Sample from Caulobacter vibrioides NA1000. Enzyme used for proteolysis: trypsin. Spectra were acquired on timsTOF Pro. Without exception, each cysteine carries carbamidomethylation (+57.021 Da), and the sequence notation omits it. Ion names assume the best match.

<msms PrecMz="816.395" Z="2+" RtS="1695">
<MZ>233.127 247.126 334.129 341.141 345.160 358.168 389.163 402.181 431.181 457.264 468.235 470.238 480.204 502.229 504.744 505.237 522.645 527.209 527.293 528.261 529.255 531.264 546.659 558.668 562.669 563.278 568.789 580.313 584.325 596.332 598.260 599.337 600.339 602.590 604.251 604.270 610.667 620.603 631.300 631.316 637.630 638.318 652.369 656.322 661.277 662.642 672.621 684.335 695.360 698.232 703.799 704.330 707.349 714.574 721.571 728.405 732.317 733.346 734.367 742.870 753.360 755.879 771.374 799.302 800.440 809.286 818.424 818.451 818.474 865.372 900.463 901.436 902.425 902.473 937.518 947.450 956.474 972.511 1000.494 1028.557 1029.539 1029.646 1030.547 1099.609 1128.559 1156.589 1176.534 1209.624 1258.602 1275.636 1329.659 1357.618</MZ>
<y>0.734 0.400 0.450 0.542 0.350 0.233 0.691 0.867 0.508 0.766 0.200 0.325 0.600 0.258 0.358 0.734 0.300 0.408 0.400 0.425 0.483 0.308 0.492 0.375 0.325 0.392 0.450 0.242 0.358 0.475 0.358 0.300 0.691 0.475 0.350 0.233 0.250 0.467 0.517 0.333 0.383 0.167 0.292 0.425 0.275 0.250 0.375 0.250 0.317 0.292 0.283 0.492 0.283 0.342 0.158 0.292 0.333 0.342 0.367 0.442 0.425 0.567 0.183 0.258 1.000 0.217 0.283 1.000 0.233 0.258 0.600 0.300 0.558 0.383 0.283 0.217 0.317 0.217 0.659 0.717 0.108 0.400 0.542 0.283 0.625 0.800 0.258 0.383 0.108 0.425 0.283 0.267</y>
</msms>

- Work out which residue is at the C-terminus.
  Glutamate, i.e. E.

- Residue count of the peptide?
  The peptide is 17 residues long.

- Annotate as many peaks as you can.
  {"247.126": "y2", "457.264": "y4", "728.405": "y6", "900.463": "y8", "1028.557": "y10", "1156.589": "y12", "334.129": "b3", "604.251": "b7", "661.277": "b8", "732.317": "b9", "742.870": "b16++", "596.332": "y5-NH3", "1209.624": "y13-H2O", "684.335": "b15-H2O++", "734.367": "b16-NH3++"}

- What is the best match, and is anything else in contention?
  MMAAAGAGATADRPLVE (confidence 98%)

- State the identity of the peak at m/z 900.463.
  The peak at m/z 900.463 is assigned to y8, which represents the last 8 residues (TADRPLVE), charge 1+.

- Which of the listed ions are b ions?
  b3, b7, b8, b9 and b16.

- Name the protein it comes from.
  DUF2332 domain-containing protein (CCNA_03246, A0A0H3CCU0), residues 291 to 307.